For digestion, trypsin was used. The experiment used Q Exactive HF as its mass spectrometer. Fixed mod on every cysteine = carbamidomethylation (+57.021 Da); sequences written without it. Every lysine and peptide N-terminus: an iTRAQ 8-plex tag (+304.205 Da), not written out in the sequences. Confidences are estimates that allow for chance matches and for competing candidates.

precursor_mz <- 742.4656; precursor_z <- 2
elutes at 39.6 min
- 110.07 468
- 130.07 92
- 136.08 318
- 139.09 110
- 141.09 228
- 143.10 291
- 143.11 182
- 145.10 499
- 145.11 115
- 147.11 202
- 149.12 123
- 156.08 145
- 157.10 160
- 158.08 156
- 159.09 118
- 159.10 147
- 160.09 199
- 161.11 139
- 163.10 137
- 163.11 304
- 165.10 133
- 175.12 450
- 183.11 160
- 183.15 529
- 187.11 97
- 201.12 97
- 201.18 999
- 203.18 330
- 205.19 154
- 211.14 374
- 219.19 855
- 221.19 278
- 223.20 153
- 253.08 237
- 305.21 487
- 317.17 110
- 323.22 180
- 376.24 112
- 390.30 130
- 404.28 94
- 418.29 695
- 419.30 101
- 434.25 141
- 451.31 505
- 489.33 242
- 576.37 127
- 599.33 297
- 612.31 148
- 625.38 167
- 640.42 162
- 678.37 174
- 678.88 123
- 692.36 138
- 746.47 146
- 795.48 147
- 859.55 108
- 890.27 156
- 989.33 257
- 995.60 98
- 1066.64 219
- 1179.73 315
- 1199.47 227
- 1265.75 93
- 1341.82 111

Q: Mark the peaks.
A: 418.29: b1, 451.31: y1, 489.33: b2, 1066.64: y8, 625.38: y3, 795.48: y5, 746.47: b5, 390.30: a1, 576.37: b3, 859.55: b6, 995.60: y7

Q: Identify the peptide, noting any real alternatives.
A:
  IASLGISSK - secure, 99%

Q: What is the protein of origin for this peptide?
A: FAD-binding FR-type domain-containing protein (C7M84_023163, A0A423U4M1), residues 180 to 188.